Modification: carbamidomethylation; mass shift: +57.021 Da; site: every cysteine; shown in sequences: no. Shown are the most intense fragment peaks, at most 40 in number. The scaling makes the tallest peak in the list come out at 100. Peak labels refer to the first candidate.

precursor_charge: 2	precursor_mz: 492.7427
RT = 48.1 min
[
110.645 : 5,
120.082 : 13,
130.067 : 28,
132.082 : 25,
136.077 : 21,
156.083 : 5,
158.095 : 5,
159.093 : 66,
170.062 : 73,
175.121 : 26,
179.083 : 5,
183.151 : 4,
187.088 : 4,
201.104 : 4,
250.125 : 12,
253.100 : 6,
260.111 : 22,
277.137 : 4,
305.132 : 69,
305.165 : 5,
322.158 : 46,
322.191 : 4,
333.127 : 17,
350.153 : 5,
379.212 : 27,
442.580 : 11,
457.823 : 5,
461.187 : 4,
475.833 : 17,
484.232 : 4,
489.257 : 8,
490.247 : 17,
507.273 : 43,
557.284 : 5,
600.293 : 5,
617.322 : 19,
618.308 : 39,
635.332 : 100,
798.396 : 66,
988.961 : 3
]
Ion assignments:
y1 +R: 175.121
y2 +F: 322.191
y3 +G: 379.212
y4 +Q: 507.273
y5 +Q: 635.332
y6 +Y: 798.396
b2 +WY: 350.153
y1-NH3: 158.095
y2-NH3: 305.165
y4-NH3: 490.247
y5-NH3: 618.308
b3-NH3: 461.187
a2: 322.158
prec-NH3²⁺: 484.232
imm. F: 120.082
imm. Y: 136.077
imm. W: 159.093
Candidate: WYQQGFR
Conf.: 0.99
Calculated monoisotopic mass: 983.4613 Da
Mass error: +9.6 ppm
Explained intensity: 58%
Backbone bonds with an ion: 6 of 6
Organism: Homo sapiens
Observed mass: 983.471 Da
Order not shown by the fragments: none

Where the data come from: organism=Homo sapiens. Fragmentation: HCD.